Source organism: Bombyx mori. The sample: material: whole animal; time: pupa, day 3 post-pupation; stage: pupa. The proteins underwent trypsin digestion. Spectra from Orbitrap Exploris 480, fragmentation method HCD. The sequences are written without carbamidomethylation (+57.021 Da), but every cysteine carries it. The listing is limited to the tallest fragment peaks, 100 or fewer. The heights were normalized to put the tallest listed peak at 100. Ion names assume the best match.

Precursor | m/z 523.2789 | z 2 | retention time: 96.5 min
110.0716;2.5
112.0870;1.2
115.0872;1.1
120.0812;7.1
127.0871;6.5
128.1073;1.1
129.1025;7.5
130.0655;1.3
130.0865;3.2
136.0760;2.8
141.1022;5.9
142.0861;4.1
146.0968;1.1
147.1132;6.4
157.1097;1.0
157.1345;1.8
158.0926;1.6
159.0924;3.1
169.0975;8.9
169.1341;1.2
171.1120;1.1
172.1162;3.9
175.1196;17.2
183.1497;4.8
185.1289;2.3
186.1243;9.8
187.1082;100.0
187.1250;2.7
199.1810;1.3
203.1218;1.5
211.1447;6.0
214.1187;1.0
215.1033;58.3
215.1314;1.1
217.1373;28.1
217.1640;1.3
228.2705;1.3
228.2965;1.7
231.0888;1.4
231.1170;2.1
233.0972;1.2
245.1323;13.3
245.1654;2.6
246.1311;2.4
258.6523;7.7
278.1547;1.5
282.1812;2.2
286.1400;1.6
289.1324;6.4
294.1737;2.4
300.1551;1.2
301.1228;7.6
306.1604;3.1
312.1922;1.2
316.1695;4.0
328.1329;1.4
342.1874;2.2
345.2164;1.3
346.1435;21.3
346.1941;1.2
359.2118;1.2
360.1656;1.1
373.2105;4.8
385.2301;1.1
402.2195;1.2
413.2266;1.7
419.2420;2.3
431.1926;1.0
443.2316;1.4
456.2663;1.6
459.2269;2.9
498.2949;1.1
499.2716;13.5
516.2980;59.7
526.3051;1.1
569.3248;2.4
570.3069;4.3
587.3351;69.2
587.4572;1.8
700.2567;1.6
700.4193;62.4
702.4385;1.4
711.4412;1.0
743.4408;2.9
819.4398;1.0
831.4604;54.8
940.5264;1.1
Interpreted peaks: 112.0870 is R-NH3 immonium | 141.1022 is AP-CO internal | 157.1097 is y(1)-H2O | 157.1345 is LA-CO internal | 158.0926 is y(1)-NH3 | 169.0975 is AP internal | 175.1196 is y(1) | 183.1497 is PL-CO internal | 185.1289 is LA internal | 187.1082 is a(2) | 203.1218 is VM-CO internal | 211.1447 is PL internal | 215.1033 is b(2) | 217.1373 is ML-CO internal | 231.1170 is VM internal | 245.1323 is ML internal | 258.6523 is y(4)++ | 282.1812 is LAP internal | 289.1324 is y(2)-NH3 | 294.1737 is y(5)++ | 306.1604 is y(2) | 316.1695 is MLA internal | 328.1329 is b(3)-H2O | 342.1874 is PLM internal | 346.1435 is b(3) | 402.2195 is y(3)-NH3 | 419.2420 is y(3) | 459.2269 is b(4) | 499.2716 is y(4)-NH3 | 516.2980 is y(4) | 570.3069 is y(5)-NH3 | 587.3351 is y(5) | 700.4193 is y(6) | 831.4604 is y(7)
Plausible peptides:
- DVMLAPLMR: 99%
Mods: none
Formula: C45H80N12O12S2
Theoretical neutral mass: 1044.5460 Da
Precursor mass error: -2.6 ppm
Intensity explained: 82%
Bond coverage: 7 of 8
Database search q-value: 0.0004
Neutral mass: 1044.543 Da